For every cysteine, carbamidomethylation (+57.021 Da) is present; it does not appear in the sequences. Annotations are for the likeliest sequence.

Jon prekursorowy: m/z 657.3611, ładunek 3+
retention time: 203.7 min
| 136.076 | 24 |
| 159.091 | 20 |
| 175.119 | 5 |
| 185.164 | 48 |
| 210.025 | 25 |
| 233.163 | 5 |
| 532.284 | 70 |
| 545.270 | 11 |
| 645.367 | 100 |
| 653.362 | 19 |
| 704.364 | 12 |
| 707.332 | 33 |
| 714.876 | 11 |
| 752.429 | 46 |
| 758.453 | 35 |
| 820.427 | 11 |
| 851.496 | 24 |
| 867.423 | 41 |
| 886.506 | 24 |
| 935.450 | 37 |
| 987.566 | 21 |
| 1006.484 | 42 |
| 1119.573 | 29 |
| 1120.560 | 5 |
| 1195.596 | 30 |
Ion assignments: 707.332: y(6), 820.427: y(7), 935.450: y(8), 1006.484: y(9), 1119.573: y(10), 653.362: b(7), 752.429: b(8), 851.496: b(9), 714.876: y(13)-NH3^2, 185.164: a(2)
Putative IDs:
1) LVGPTGQVVLADINDSMLK (prob. 90%)
Molecular formula: C86H148N22O28S; Monoisotopic mass: 1969.0554 Da; Precursor mass error: +3.1 ppm; Intensity explained: 41%; Bond coverage: 7 of 18; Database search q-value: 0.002; Source protein: Ubiquinone/menaquinone biosynthesis C-methyltransferase UbiE (ubiE, Q88D17); Observed mass: 1969.061 Da; Residues the ladder does not order: L1-Q7, N14-K19

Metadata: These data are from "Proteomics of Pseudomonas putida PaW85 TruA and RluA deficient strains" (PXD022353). Species sampled: Pseudomonas putida KT2440. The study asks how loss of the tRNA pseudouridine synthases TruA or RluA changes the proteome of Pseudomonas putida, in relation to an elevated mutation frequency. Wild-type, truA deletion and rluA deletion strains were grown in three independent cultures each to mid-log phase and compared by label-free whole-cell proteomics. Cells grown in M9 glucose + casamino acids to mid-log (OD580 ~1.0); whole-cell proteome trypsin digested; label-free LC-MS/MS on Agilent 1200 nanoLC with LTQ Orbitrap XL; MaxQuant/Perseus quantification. Recorded for this sample: strain: PaW85 (KT2440 isogenic); material: whole cells; genotype: truA deletion; medium: M9 glucose + casamino acids; time: mid-log phase. Proteins were cut into peptides with trypsin. Spectra from LTQ Orbitrap XL.